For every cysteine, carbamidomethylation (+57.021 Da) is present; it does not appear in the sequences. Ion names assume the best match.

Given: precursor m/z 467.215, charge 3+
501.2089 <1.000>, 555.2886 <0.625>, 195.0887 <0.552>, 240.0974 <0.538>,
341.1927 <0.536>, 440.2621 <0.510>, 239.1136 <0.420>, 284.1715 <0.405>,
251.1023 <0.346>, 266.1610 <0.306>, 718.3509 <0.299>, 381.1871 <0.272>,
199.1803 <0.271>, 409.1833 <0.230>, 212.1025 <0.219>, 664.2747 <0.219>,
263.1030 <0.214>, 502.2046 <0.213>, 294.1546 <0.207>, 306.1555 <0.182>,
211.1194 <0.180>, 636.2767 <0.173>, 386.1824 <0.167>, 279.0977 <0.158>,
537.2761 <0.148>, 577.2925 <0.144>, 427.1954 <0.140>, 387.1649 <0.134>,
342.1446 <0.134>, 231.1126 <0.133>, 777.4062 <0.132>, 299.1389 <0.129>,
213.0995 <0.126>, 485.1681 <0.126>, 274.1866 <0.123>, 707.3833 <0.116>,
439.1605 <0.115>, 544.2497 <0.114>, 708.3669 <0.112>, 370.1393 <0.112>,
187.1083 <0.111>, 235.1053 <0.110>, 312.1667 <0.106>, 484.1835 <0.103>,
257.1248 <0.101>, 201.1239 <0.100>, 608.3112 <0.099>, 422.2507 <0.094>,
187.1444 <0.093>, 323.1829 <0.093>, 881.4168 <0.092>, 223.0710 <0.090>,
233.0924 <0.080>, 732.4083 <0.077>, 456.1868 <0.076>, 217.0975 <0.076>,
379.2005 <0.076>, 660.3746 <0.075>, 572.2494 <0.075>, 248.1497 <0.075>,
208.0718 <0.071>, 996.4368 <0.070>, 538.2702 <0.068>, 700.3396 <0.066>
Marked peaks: 195.0887 (int(GH)); 235.1053 (int(FD-CO)); 239.1136 (b2-H2O); 240.0974 (b2-NH3); 251.1023 (int(DY-CO)); 257.1248 (b2); 263.1030 (int(FD)); 266.1610 (y2-H2O); 279.0977 (int(DY)); 284.1715 (y2); 294.1546 (int(VGH)); 323.1829 (y3-H2O); 341.1927 (y3); 386.1824 (b3-H2O); 387.1649 (b3-NH3); 409.1833 (int(DVGH)); 422.2507 (y4-H2O); 440.2621 (y4); 501.2089 (b4-H2O); 537.2761 (y5-H2O); 538.2702 (y5-NH3); 555.2886 (y5); 572.2494 (y9++); 664.2747 (b5-H2O); 700.3396 (y6-H2O); 718.3509 (y6); 881.4168 (y7); 996.4368 (y8)
Interpretation: QQFDYYDVGHK (high, 99%)
Mods: none | Bond coverage: 8 of 10 | Species: Leishmania mexicana | Precursor neutral mass: 1398.623 Da

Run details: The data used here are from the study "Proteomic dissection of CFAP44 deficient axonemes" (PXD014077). The analysed material came from Leishmania mexicana MHOM/GT/2001/U1103. The digesting enzyme was trypsin. Recorded with HCD fragmentation (instrument: Q Exactive).